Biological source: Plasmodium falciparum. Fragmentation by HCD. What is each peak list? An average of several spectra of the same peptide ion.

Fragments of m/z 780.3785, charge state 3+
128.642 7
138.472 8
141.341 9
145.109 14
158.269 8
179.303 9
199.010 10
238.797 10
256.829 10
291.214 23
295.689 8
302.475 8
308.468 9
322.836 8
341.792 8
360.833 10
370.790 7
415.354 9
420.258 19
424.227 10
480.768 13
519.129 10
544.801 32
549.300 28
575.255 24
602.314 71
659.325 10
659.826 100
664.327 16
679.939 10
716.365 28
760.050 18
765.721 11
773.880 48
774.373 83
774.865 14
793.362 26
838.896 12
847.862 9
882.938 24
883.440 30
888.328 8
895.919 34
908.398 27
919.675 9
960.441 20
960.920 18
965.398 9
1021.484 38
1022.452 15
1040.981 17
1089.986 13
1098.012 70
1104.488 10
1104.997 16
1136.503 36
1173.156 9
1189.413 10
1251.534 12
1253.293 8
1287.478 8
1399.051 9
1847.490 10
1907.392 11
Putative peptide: [iTRAQ4plex]-NNSDK[iTRAQ4plex]LQDDIDEDEEK[iTRAQ4plex]
Confidence: 0.99
Mods: an iTRAQ 4-plex tag on the N-terminus, an iTRAQ 4-plex tag on K5 and an iTRAQ 4-plex tag on K16
Elemental formula: C87[13C]9H155N24[15N]3O40
Theoretical neutral mass: 2338.1138 Da
Explained intensity: 62%
Cleavages seen: 13 of 15
Assigned peaks: y(1) 291.214 | y(2) 420.258 | y(3) 549.300 | y(4) 664.327 | y(5) 793.362 | y(6) 908.398 | y(7) 1021.484 | y(8) 1136.503 | y(9) 1251.534 | y(12) 2+ 882.938 | y(15) 2+ 1040.981 | b(4) 575.255 | b(5) 2+ 424.227 | b(6) 2+ 480.768 | b(7) 2+ 544.801 | b(8) 2+ 602.314 | b(9) 2+ 659.826 | b(10) 2+ 716.365 | b(11) 2+ 773.880 | b(13) 2+ 895.919 | b(14) 2+ 960.441 | parent-H2O 3+ 774.373 | whole tag 145.109 | y(12) 2+ iso1 883.440